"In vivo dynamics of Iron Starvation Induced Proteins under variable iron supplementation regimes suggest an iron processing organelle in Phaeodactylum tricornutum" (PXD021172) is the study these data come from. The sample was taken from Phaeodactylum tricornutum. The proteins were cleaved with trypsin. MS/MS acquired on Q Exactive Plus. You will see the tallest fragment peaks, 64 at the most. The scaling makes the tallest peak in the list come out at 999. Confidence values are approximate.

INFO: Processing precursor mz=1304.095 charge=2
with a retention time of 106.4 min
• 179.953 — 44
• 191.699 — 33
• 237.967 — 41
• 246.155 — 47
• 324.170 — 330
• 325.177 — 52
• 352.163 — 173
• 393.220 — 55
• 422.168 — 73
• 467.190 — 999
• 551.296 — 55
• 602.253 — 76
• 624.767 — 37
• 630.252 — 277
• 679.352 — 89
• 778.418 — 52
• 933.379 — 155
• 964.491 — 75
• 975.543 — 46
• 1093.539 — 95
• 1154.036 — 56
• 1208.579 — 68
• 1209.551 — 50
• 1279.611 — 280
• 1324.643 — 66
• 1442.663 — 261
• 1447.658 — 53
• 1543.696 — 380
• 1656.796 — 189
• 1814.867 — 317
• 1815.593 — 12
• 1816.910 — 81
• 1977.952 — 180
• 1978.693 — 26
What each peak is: 246.155 [y2], 393.220 [y3], 551.296 [y5], 679.352 [y6], 778.418 [y7], 964.491 [y8], 1093.539 [y9], 1208.579 [y10], 1279.611 [y11], 1442.663 [y12], 1543.696 [y13], 1656.796 [y14], 1814.867 [y16], 1977.952 [y17], 352.163 [b2], 467.190 [b3], 630.252 [b4], 933.379 [b7-18], 324.170 [a2]
Match: [Carbamidomethyl]-FFDYYGTLTYADEWVQSAFAR (more likely than not, 75%)
Precursor neutral mass: 2606.175 Da